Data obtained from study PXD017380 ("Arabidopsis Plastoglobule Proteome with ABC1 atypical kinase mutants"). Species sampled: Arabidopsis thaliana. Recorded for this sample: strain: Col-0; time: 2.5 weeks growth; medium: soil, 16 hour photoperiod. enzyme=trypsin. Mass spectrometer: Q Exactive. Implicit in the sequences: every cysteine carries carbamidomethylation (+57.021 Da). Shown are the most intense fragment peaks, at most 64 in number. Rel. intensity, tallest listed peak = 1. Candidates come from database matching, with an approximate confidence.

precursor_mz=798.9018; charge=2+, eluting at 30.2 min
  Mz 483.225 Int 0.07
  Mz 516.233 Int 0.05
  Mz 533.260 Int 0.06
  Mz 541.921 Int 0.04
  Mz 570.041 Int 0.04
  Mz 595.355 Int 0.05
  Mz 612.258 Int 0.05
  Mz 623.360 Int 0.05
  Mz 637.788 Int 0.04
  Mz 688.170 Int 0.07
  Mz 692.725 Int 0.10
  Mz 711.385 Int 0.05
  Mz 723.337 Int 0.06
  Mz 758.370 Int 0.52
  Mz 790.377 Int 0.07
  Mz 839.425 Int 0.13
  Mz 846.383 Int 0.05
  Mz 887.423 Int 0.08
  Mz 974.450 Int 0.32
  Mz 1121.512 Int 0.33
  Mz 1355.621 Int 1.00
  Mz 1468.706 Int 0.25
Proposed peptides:
* KLSFFSEPQQEEK - 0.99
Elemental formula: C72H109N17O24
Mass error: +3.7 ppm
Explained intensity: 78%
Bonds covered: 7 of 12
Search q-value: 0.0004
Protein: Protein TIC 214 (TIC214, P56785)
Residues: 552-564
Annotation: 1355.621 y(11), 758.370 y(6), 1121.512 y(9), 974.450 y(8), 1468.706 y(12), 887.423 y(7), 483.225 EPQQ internal, 533.260 y(4), 516.233 y(4)-NH3, 623.360 b(5)